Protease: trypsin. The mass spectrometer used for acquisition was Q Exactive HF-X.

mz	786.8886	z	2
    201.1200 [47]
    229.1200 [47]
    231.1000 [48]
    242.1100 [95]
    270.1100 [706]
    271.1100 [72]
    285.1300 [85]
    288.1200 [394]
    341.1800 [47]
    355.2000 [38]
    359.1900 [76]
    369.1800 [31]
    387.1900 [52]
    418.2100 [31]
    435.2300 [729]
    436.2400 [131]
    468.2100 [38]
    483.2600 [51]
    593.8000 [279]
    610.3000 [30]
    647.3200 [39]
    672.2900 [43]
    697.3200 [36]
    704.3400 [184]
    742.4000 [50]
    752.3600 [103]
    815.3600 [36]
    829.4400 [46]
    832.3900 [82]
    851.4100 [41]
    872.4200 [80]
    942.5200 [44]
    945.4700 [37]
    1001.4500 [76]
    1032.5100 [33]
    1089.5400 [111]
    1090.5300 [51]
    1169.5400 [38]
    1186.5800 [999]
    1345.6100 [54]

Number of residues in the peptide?
Peptide length = 15 residues.

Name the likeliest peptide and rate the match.
GTEVPGSLQGPDPYR
Estimated confidence: almost certain

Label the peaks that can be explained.
229.1200 internal EV; 231.1000 internal TE; 270.1100 b3-H2O; 288.1200 b3; 355.2000 internal PGSL; 369.1800 b4-H2O; 387.1900 b4; 418.2100 y3-NH3; 435.2300 y3; 483.2600 internal PGSLQ; 593.8000 y11 2+; 647.3200 y5; 704.3400 y6; 815.3600 y7-NH3; 832.3900 y7; 851.4100 b9-H2O; 945.4700 y8; 1032.5100 y9; 1089.5400 y10; 1169.5400 y11-NH3; 1186.5800 y11

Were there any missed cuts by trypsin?
No site was missed.